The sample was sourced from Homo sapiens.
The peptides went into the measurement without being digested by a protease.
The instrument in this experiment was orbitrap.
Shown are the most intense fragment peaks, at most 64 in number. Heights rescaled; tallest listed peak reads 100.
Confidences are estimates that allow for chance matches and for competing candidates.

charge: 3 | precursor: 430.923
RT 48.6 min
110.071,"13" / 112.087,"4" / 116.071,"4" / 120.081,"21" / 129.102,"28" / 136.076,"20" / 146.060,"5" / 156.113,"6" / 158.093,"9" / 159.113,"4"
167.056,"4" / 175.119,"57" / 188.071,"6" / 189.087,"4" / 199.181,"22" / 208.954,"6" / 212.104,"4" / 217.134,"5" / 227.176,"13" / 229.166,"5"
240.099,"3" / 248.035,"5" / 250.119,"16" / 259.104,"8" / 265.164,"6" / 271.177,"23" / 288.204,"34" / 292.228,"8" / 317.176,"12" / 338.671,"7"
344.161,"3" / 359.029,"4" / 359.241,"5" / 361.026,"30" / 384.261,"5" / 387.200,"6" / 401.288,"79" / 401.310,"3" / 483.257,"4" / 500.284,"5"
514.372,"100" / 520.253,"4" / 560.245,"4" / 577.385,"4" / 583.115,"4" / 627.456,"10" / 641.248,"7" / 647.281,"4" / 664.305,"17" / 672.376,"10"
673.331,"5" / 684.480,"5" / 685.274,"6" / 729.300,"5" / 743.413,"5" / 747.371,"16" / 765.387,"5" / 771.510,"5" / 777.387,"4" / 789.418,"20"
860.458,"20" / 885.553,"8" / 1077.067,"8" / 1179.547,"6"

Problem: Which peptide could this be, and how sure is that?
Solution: NYKNSGIIILR (99%)

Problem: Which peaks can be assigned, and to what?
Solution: R-NH3 immonium (112.09) | Y immonium (136.08) | y1-NH3 (158.09) | y1 (175.12) | int(II-CO) (199.18) | int(II) (227.18) | a2 (250.12) | int(NSG) (259.10) | y2-NH3 (271.18) | y2 (288.20) | y3-NH3 (384.26) | int(KNSG) (387.20) | y3 (401.29) | y4 (514.37) | b4 (520.25) | y5 (627.46) | b6-NH3 (647.28) | b6 (664.31) | y6 (684.48) | y7 (771.51) | b7 (777.39) | y8 (885.55)